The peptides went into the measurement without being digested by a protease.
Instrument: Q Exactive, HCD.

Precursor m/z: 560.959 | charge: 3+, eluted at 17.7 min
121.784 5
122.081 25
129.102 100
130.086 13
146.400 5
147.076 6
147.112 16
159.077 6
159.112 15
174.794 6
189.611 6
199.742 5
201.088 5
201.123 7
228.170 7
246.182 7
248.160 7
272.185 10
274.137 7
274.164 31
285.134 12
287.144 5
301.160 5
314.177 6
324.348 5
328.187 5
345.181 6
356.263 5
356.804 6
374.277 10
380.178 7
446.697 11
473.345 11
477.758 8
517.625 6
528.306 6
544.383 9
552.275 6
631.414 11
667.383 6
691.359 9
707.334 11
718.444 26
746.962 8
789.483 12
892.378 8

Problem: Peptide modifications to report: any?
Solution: Yes; oxidation on M3.

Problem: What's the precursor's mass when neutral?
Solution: Neutral mass: 1679.855 Da; formula: (m/z − 1.00728) × 3.

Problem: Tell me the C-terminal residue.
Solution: The residue is lysine (K).

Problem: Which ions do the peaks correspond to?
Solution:
- y1 +K, 147.112
- y2 +V, 246.182
- y3 +K, 374.277
- y4 +V, 473.345
- y5 +A, 544.383
- y6 +S, 631.414
- y7 +S, 718.444
- y8 +A, 789.483
- b4^2+, 274.137
- b7 +ETD, 892.378
- b7^2+, 446.697
- y1-H2O, 129.102
- y1-NH3, 130.086
- y2-H2O, 228.170
- y3-H2O, 356.263
- b6-H2O^2+, 380.178

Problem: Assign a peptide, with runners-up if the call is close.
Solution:
  RKM(+15.99)DETDASSAVKVK, probability 0.99

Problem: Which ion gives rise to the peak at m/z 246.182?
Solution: m/z 246.182 represents y2, namely the last 2 residues (VK), charge 1+.

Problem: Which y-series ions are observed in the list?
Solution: y1, y2, y3, y4, y5, y6, y7 and y8.

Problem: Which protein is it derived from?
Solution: TAR DNA-binding protein 43 (TARDBP, Q13148), residues 83 to 97.

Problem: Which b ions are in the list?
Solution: b4 and b7.